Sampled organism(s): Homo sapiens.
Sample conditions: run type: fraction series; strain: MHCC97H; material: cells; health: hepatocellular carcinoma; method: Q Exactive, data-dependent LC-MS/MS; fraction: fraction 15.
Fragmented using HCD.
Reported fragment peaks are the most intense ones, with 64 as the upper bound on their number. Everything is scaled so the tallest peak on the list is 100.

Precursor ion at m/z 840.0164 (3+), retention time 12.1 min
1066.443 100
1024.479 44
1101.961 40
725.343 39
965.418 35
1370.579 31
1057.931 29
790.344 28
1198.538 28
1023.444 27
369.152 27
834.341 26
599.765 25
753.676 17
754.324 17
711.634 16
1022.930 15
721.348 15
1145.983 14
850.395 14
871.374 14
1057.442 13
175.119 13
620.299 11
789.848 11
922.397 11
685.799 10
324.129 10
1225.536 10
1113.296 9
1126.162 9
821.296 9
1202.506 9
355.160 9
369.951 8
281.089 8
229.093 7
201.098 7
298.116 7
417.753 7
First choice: GGGGSASDSTYAHGN[Deamidated]GYQETGGGHHR
Confidence: 99%
Could also be: none in contention
Elemental formula: C101H144N36O41
Explained intensity: 65%
Backbone bonds with an ion: 15 of 25
Neutral mass: 2517.027 Da
Residues whose order the peaks leave open: S9-T10, G14-N15, G16-Q18, G21-H25
Identified fragments:
175.119 y1 +R
620.299 y6
721.348 y7 +T
850.395 y8 +E
1198.538 y11 +GYQ
599.765 y11 2+
1370.579 y13 +GN[Deamidated]
685.799 y13 2+
754.324 y14 2+ +H
789.848 y15 2+ +A
871.374 y16 2+ +Y
965.418 y18 2+ +ST
1022.930 y19 2+ +D
1066.443 y20 2+ +S
1101.961 y21 2+ +A
1202.506 y24 2+ +GGS
229.093 b4
1057.442 y20-H2O 2+
1057.931 y20-NH3 2+
298.116 b5-H2O
369.152 b6-H2O
201.098 a4
834.341 prec-NH3 3+